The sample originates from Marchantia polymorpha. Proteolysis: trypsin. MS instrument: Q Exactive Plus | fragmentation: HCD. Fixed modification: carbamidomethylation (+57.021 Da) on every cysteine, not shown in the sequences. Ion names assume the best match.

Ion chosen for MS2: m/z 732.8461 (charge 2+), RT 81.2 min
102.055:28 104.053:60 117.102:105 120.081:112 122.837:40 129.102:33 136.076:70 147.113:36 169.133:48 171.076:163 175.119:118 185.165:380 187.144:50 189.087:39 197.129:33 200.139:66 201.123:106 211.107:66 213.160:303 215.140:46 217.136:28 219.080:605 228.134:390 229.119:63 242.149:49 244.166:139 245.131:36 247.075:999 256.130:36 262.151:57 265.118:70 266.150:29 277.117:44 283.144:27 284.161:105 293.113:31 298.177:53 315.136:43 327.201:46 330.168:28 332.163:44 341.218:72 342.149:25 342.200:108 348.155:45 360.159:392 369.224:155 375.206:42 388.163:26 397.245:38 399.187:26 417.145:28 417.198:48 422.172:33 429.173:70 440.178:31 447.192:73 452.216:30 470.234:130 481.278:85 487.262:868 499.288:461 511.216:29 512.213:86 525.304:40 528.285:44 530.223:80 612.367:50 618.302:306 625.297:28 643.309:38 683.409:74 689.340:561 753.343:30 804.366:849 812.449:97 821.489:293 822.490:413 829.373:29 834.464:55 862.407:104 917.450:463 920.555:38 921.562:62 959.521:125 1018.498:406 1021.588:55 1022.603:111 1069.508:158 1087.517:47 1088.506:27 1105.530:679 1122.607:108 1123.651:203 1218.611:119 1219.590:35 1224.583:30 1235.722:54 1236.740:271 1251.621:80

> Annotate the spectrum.
y(1) 175.119 | y(2) 262.151 | y(4) 487.262 | y(5) 618.302 | y(6) 689.340 | y(7) 804.366 | y(8) 917.450 | y(9) 1018.498 | y(10) 1105.530 | y(11) 1218.611 | b(2) 247.075 | b(3) 360.159 | b(4) 447.192 | y(4)-NH3 470.234 | y(10)-H2O 1087.517 | y(10)-NH3 1088.506 | b(3)-H2O 342.149 | b(5)-H2O 530.223 | b(6)-H2O 643.309 | b(8)-H2O 829.373 | a(2) 219.080 | a(3) 332.163 | int ST-H2O 171.076 | int TL-CO 187.144 | int ST 189.087 | int TL-H2O 197.129 | int LS 201.123 | int TL 215.140 | int ML-CO 217.136 | int LD 229.119 | int ML 245.131 | int TLD 330.168 | int STLD 417.198 | immonium M 104.053

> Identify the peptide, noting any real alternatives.
DMLSTLDAMPQSR
Assignment confidence: 99%
Close rivals: none